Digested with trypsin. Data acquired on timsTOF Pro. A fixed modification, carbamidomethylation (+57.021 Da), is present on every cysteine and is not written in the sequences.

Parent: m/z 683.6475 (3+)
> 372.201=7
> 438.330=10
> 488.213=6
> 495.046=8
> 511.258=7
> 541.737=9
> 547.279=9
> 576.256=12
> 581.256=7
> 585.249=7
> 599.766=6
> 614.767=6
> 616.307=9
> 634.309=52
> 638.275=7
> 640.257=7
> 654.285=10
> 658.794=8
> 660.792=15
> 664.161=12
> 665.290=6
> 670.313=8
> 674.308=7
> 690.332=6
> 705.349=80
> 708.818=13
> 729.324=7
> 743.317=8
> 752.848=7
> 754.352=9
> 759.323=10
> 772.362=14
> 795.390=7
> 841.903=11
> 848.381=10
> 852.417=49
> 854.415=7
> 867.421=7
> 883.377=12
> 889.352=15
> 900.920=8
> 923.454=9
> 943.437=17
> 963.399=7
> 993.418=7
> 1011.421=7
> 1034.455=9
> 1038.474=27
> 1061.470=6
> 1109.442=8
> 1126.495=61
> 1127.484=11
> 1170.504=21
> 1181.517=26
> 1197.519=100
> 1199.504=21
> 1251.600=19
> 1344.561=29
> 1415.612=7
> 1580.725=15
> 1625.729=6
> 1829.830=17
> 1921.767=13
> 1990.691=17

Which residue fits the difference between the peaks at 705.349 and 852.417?
gap=147.068; residue=phenylalanine (F); residue mass=147.068

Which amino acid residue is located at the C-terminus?
Lysine, i.e. K.

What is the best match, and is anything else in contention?
YGFTREEQDAFASASQNK
Posterior probability: 0.99
Competing matches: n/a

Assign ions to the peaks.
y5 = 547.279; y6 = 634.309; y7 = 705.349; y8 = 852.417; y9 = 923.454; y10 = 1038.474; y14 = 1580.725; y17++ = 943.437; b6 = 754.352; b7 = 883.377; b9 = 1126.495; b10 = 1197.519; b11 = 1344.561; b12 = 1415.612; y6-H2O = 616.307; b9-NH3 = 1109.442; b13-NH3++ = 743.317

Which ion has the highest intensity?
m/z: 1197.519 | Ion: b10 | Description: the first 10 residues (YGFTREEQDA), charge 1+

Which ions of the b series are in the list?
b6, b7, b9, b10, b11 and b12.

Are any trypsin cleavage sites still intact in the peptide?
Cleavage was missed after R5, for a total of 1.

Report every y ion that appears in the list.
y5, y6, y7, y8, y9, y10, y14 and y17.